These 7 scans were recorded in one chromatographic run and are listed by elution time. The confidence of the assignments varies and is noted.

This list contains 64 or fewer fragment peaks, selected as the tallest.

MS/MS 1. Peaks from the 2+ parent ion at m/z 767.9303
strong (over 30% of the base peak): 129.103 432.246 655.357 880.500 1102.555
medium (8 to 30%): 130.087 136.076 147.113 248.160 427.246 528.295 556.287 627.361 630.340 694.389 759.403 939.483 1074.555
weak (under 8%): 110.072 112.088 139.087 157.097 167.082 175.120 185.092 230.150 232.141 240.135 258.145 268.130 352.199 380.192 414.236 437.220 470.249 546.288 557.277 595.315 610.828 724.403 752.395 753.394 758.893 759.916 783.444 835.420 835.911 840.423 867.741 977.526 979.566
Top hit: FKHE(+14.02)VPPNQIVGR (low, 40%); else FK(+14.02)HEVPPNQIVGR (low, 40%)
The site of the modification is ambiguous.
Assignments under the best match: {"110.072": "immonium H", "112.088": "immonium R-NH3", "129.103": "int VG-CO", "157.097": "int VG", "175.120": "y1+", "232.141": "y2+", "380.192": "int HE(+14.02)V", "432.246": "y8-NH3++", "528.295": "a4+", "546.288": "b9++", "556.287": "b4+", "627.361": "a5+", "630.340": "y11++", "655.357": "b5+", "694.389": "y12++", "752.395": "b6+", "759.403": "parent-NH3++", "783.444": "y7+", "880.500": "y8+", "979.566": "y9+", "1074.555": "b9-NH3+"}

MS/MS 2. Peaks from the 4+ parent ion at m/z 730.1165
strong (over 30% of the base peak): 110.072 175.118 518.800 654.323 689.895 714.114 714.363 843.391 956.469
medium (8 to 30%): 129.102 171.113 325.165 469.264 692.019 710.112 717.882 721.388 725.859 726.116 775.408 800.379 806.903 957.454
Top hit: RPATTNSDIPNHNM(+15.99)VSEVPPERPSVR via the M+1 peak (low, 60%)
Assignments: {"110.072": "immonium H", "175.118": "y1+", "469.264": "y8++", "518.800": "y9++", "654.323": "y17+++", "692.019": "y18+++", "806.903": "y14++", "843.391": "b8+", "956.469": "b9+"}

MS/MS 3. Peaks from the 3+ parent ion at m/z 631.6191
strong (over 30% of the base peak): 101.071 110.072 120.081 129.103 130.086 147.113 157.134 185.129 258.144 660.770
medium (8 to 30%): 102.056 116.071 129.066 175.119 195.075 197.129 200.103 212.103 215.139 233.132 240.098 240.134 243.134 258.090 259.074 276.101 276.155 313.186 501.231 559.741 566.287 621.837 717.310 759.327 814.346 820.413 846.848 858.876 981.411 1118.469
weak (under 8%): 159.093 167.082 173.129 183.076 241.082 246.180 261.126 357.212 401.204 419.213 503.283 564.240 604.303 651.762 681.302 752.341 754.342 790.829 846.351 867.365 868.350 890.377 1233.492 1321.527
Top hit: LAQM(+15.99)ISDHNDADFE(+14.02)EK (high, 90%)
Theoretical neutral mass: 1891.8258 Da; Cleavages seen: 15 of 15; Source protein: Ubiquitin-associated protein 2-like (UBAP2L, Q14157); Residues: 38-53
Assignments: {"101.071": "immonium Q", "102.056": "immonium E", "110.072": "immonium H", "120.081": "immonium F", "129.103": "y1-H2O+", "130.086": "y1-NH3+", "147.113": "y1+", "157.134": "a2+", "185.129": "b2+", "200.103": "int AQ", "233.132": "int M(+15.99)I-CO", "258.144": "y2-H2O+", "261.126": "int M(+15.99)I", "276.101": "int QM(+15.99)", "276.155": "y2+", "313.186": "b3+", "401.204": "y3-H2O+", "419.213": "y3+", "559.741": "y9++", "566.287": "y4+", "651.762": "y11-H2O++", "660.770": "y11++", "681.302": "y5+", "717.310": "y12++", "752.341": "y6+", "790.829": "y13++", "846.351": "y14-NH3++", "867.365": "y7+", "890.377": "y15++", "981.411": "y8+", "1118.469": "y9+", "1233.492": "y10+"}

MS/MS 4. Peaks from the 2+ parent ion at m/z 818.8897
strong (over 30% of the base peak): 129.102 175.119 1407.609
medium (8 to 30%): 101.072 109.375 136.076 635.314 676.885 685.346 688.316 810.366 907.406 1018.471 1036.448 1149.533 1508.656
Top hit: KTEELEE(+14.02)ESFPER (low, 40%); else KTEELEEE(+14.02)SFPER (low, 40%)
The site of the modification is ambiguous.
Source protein: Thyroid hormone receptor-associated protein 3 (THRAP3, Q9Y2W1); Residues: 486-498
Assignments under the best match: {"175.119": "y1+", "635.314": "y5+", "810.366": "parent-NH3++", "907.406": "y7+", "1036.448": "y8+", "1149.533": "y9+", "1407.609": "y11+", "1508.656": "y12+"}

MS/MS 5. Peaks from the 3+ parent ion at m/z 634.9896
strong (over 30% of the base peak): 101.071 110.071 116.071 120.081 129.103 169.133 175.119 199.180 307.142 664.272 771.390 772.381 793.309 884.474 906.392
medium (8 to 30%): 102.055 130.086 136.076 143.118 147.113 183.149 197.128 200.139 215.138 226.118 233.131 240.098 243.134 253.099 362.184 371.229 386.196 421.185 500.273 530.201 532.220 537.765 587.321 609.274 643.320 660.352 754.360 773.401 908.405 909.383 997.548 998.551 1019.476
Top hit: KLEEE(+14.02)QIILEDQNC(+57.02)K (moderate, 75%); else KLEE(+14.02)EQIILEDQNC(+57.02)K (very low, 10%)
The site of the modification is ambiguous.
Source protein: Myosin-9 (MYH9, P35579); Residues: 975-989
Assignments under the best match: {"101.071": "immonium Q", "102.055": "immonium E", "129.103": "y1-H2O+", "130.086": "y1-NH3+", "147.113": "y1+", "215.138": "int LE-CO", "243.134": "int LE", "307.142": "y2+", "371.229": "b3+", "386.196": "b6++", "421.185": "y3+", "500.273": "b4+", "532.220": "y4-NH3+", "643.320": "b5+", "664.272": "y5+", "754.360": "b6-NH3+", "771.390": "b6+", "793.309": "y6+", "884.474": "b7+", "906.392": "y7+", "997.548": "b8+", "998.551": "b8+ M+1", "1019.476": "y8+"}

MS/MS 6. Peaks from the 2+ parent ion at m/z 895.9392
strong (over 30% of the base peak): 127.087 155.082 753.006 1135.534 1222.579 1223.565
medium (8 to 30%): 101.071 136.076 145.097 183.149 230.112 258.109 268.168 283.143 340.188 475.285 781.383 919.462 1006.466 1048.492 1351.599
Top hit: TAGPLESSETE(+14.02)EASQLK (very low, 20%); else TAGPLESSETEE(+14.02)ASQLK (very low, 20%)
The site of the modification is ambiguous.
Assignments under the best match: {"101.071": "immonium Q", "145.097": "a2+", "155.082": "b2-H2O+", "230.112": "b3+", "340.188": "int PLE", "475.285": "y4+", "781.383": "y14++", "919.462": "y8+", "1048.492": "y9+", "1135.534": "y10+", "1222.579": "y11+", "1351.599": "y12+"}

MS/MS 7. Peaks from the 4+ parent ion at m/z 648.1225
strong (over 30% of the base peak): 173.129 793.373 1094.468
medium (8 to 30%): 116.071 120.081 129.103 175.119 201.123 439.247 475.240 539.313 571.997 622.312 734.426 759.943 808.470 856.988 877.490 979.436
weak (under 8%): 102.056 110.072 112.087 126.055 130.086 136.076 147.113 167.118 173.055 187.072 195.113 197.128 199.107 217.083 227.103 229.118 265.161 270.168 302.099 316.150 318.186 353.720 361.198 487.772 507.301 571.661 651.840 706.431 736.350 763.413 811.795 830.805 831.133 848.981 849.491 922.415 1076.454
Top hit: VGQRPPVE(+14.02)PPPEPTLLALQRPQR (low, 40%)
Assignments: {"102.056": "immonium E", "112.087": "immonium R-NH3", "129.103": "a2+", "175.119": "y1+", "318.186": "b6++", "439.247": "b8++", "487.772": "b9++", "539.313": "y14+++", "571.661": "y15+++", "571.997": "y15+++ M+1", "706.431": "a7+", "734.426": "b7+", "759.943": "y13++", "808.470": "y14++", "811.795": "y21+++", "830.805": "y22+++", "831.133": "y22+++ M+1", "849.491": "a8+", "856.988": "y15++", "877.490": "b8+"}

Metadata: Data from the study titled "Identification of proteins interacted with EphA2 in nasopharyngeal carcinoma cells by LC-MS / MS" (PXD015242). Source species: Homo sapiens. Experimental condition: strain: 5-8F nasopharyngeal carcinoma cell line; material: cell lysate; health: nasopharyngeal carcinoma; extract: anti-EphA2 co-immunoprecipitate, SDS-PAGE in-gel tryptic digest. Peptides were produced with trypsin as the protease. Instrument used: Q Exactive. Fragmentation used: HCD.